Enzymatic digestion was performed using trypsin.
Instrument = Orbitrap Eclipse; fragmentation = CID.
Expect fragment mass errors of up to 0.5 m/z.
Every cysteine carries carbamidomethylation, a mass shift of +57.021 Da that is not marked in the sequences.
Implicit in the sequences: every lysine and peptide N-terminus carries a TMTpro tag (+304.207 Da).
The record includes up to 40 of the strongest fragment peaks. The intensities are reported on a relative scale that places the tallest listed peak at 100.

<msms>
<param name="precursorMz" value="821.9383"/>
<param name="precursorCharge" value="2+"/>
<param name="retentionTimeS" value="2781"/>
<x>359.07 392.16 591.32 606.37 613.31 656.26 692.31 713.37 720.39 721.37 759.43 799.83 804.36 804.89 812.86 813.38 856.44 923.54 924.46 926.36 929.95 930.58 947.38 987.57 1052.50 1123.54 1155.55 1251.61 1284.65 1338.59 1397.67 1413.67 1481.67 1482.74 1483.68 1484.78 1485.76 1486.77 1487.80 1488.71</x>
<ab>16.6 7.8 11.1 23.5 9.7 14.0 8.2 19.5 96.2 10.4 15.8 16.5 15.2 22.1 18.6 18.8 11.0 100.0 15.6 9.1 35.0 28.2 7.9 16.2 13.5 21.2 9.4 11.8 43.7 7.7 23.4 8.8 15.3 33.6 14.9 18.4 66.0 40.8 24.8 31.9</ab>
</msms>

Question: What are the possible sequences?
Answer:
#1 SQAEPLGPAEPSR (firm)

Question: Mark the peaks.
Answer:
mz,ion
359.07,y3
392.16,b1
591.32,b3
656.26,y6
692.31,a4
713.37,y7
720.39,b4
721.37,b4 iso1
812.86,parent-H2O^2
923.54,y9
924.46,y9 iso1
930.58,b6
987.57,b7
1052.50,y10
1123.54,y11
1155.55,b9
1251.61,y12
1284.65,b10